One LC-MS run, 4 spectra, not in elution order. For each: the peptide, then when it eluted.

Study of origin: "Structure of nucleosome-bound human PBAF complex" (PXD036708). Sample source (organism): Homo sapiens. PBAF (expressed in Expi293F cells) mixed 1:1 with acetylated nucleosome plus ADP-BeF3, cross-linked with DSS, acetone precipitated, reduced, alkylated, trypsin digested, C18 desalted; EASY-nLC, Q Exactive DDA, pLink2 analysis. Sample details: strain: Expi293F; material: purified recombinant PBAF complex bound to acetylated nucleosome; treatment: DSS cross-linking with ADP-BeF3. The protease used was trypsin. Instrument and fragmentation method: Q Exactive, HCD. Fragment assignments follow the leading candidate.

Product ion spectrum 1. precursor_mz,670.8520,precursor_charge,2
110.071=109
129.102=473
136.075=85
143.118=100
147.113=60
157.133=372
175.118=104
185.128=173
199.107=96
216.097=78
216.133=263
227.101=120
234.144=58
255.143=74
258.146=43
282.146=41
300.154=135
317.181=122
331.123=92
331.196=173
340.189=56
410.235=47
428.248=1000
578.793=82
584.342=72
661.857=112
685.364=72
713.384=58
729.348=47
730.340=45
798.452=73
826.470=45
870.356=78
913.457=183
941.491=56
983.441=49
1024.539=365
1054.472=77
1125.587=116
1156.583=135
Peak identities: 129.102 (y1-H2O), 147.113 (y1), 157.133 (a2), 185.128 (b2), 216.097 (internal-SQ), 216.133 (y2-H2O), 234.144 (y2), 282.146 (internal-PPS), 300.154 (internal-LEG), 331.123 (internal-SQD), 331.196 (y3), 410.235 (y4-H2O), 428.248 (y4), 578.793 (y11^2), 584.342 (y6), 661.857 (prec-H2O^2), 713.384 (y7), 826.470 (y8), 913.457 (b9), 941.491 (y9), 1156.583 (y11)
Ranking:
1) AISQDLEGVPPSK: 99%
Elution time: 39.8 minutes

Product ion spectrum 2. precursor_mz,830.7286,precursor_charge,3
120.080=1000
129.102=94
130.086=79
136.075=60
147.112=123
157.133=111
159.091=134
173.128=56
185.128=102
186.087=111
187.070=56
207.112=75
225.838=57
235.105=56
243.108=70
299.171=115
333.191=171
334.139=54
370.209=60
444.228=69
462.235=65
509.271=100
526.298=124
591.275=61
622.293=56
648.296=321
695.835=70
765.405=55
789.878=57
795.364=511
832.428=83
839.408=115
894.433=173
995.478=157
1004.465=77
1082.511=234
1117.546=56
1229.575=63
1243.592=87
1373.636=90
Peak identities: 120.080 (F immonium), 129.102 (y1-H2O), 130.086 (y1-NH3), 147.112 (y1), 157.133 (a2), 159.091 (W immonium), 185.128 (b2), 186.087 (internal-AN), 187.070 (internal-GE), 207.112 (internal-SF-CO), 235.105 (internal-SF), 243.108 (internal-NAG), 299.171 (b3), 333.191 (y2), 334.139 (internal-FGE), 370.209 (b4), 462.235 (y3), 509.271 (b6-NH3), 526.298 (b6), 591.275 (y4), 648.296 (y5), 795.364 (y6), 894.433 (y7), 995.478 (y8), 1004.465 (b10), 1082.511 (y9), 1117.546 (b11), 1229.575 (y10), 1243.592 (b13-H2O), 1373.636 (y12)
Ranking:
1) LANAGVFDDTLGSFSTVFGEEWK: 99%
Elution time: 122.2 minutes

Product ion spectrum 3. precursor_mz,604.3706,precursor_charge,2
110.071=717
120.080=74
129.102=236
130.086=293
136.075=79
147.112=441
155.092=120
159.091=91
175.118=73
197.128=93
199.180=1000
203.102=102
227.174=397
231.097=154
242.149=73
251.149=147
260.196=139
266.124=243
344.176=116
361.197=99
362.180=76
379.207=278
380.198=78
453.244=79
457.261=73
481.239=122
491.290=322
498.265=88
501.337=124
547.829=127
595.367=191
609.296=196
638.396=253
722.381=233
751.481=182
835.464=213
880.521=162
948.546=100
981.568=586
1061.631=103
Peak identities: 110.071 (H immonium), 129.102 (y1-H2O), 130.086 (y1-NH3), 147.112 (y1), 199.180 (a2), 203.102 (internal-TE-CO), 227.174 (b2), 231.097 (internal-TE), 242.149 (internal-QL), 251.149 (internal-LH), 260.196 (y2), 266.124 (internal-HQ), 379.207 (internal-LHQ), 457.261 (b4), 481.239 (internal-TELH), 491.290 (y8^2), 501.337 (y4), 547.829 (y9^2), 595.367 (prec-H2O^2), 638.396 (y5), 751.481 (y6), 835.464 (b7), 880.521 (y7), 948.546 (b8), 981.568 (y8), 1061.631 (b9)
Ranking:
1) LLTELHQLIK: 99%
Elution time: 89.5 minutes

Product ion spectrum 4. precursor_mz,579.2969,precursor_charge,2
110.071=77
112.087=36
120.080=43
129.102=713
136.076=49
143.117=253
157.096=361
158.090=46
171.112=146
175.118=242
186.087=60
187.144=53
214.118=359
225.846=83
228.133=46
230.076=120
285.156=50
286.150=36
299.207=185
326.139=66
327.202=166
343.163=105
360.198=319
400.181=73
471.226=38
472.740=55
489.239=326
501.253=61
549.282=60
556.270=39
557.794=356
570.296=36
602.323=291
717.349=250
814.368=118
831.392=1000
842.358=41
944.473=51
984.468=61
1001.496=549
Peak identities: 112.087 (R-NH3 immonium), 129.102 (a1), 143.117 (internal-GI-CO), 157.096 (b1), 158.090 (y1-NH3), 171.112 (internal-GI), 175.118 (y1), 186.087 (internal-GQ), 214.118 (b2), 228.133 (internal-IN), 230.076 (internal-ND), 285.156 (internal-GIN), 286.150 (y2-NH3), 299.207 (a3), 327.202 (b3), 343.163 (internal-IND), 360.198 (y3), 400.181 (internal-GIND), 471.226 (y4-H2O), 472.740 (y8^2), 489.239 (y4), 501.253 (y9^2), 556.270 (b5), 570.296 (prec-H2O^2), 602.323 (y5), 717.349 (y6), 814.368 (y7-NH3), 831.392 (y7), 944.473 (y8), 984.468 (y9-NH3), 1001.496 (y9)
Ranking:
1) [+43.0058]-LGINDIEGQR: 90%
Elution time: 73.2 minutes